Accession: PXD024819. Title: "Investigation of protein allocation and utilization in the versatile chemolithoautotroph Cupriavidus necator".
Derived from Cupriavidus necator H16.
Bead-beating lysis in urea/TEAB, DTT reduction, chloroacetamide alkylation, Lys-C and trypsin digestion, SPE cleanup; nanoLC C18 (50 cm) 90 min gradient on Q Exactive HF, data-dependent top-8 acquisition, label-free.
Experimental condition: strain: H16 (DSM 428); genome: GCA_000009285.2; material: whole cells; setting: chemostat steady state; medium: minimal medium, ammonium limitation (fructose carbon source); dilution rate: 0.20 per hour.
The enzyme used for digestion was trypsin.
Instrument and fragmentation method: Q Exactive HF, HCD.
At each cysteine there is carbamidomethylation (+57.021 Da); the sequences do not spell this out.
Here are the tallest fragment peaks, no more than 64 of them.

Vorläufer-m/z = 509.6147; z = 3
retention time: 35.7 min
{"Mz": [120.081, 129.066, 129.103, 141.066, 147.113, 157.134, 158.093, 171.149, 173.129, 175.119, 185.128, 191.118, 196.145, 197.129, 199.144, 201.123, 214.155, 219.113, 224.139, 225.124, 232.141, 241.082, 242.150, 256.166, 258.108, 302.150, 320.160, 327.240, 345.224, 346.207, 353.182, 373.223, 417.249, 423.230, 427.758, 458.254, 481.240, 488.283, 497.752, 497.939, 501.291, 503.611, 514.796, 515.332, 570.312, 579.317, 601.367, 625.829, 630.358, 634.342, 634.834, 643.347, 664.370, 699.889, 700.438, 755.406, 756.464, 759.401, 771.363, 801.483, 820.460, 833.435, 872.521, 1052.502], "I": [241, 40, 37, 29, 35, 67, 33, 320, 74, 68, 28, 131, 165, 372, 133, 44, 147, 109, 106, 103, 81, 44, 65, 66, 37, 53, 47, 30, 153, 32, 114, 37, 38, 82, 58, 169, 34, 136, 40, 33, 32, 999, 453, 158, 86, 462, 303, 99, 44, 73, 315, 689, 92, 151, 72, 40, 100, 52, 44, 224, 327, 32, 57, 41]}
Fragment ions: y1-NH3 158.093 | y1 175.119 | a2 214.155 | b2-H2O 224.139 | b2-NH3 225.124 | y2 232.141 | b2 242.150 | int(QE) 258.108 | y3 345.224 | b3-NH3 353.182 | y8++ 458.254 | b4-H2O 481.240 | b8-H2O++ 497.752 | parent-H2O+++ 503.611 | y9++ 514.796 | y5 515.332 | y10-H2O++ 570.312 | y10++ 579.317 | y6 630.358 | y11-H2O++ 634.342 | y11-NH3++ 634.834 | y11++ 643.347 | y12++ 699.889 | y7 759.401 | b9-NH3 1052.502
Matches:
1. QLQELREDGLLGR	0.99
Modified residues: none; Formula: C64H111N21O22; Mass error: +0.7 ppm; Explained intensity: 55%; Backbone bonds with an ion: 11 of 12; Protein match: NAD-reducing hydrogenase HoxS subunit alpha (hoxF, P22317); Location: 303-315; Organism: Cupriavidus necator; Observed mass: 1525.822 Da